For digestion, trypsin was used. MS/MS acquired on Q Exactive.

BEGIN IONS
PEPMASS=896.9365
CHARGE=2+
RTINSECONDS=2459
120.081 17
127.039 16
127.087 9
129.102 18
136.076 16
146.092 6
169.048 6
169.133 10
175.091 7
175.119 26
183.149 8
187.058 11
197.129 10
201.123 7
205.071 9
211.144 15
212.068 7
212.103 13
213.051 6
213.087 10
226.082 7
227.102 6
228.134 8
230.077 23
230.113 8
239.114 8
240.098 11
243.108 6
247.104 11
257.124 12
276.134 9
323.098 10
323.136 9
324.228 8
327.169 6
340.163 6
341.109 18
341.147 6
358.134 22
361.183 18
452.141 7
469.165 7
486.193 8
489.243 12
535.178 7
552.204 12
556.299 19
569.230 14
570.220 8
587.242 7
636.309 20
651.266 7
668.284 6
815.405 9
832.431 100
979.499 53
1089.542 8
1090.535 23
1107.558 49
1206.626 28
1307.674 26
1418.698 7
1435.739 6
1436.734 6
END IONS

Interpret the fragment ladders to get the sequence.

Neutral mass 1791.858 Da (precursor m/z 896.9365, 2+).

Take water plus a proton (19.018) as the start and read the y series from the C-terminus:
y1 175.119: +156.101 = R
y? 361.183: +186.064 = a gap that fits W, or A + D, or E + G (order open)
y? 489.243: +128.060 = Q
y? 636.309: +147.066 = F
y? 832.431: +196.122 = a gap that fits P + V (order open)
y? 979.499: +147.068 = F
y? 1107.558: +128.059 = Q
y? 1206.626: +99.068 = V
y? 1307.674: +101.048 = T
y? 1435.739: +128.065 = Q
Last y -> MH+ (whole peptide): 357.13 = an open gap

From the N-terminus, the b series, with one proton (1.007) as its origin:
b2 230.077: +229.070 = a gap that fits D + N (order open)
b3 358.134: +128.057 = Q
b4 486.193: +128.059 = Q
b5 587.242: +101.049 = T

These steps get as far as <gap 229.070>QQTVQF<gap 196.122>FQ<gap 186.064>R, leaving the gaps open.

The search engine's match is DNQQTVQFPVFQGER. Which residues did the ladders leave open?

- DN: calculated 229.070, observed 229.070
- PV: calculated 196.121, observed 196.122
- GE: calculated 186.064, observed 186.064
The whole peptide comes to 1791.854 Da, against 1791.858 measured.

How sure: 99%
Annotation:
y1+	175.119
y3+	361.183
y4+	489.243
y5+	636.309
y7+	832.431
y8+	979.499
y9+	1107.558
y10+	1206.626
y11+	1307.674
y12+	1435.739
b2+	230.077
b3+	358.134
b4+	486.193
b5+	587.242
y7-NH3+	815.405
y9-H2O+	1089.542
y9-NH3+	1090.535
y12-NH3+	1418.698
b2-H2O+	212.068
b2-NH3+	213.051
b3-NH3+	341.109
b4-NH3+	469.165
b5-H2O+	569.230
b5-NH3+	570.220
internal PV-CO	169.133
internal PV	197.129
internal TV	201.123
internal QT-H2O	212.103
internal VQ	228.134
internal QT	230.113
internal NQ	243.108
internal QQ	257.124
internal QF	276.134
imm F	120.081
y12+ M+1	1436.734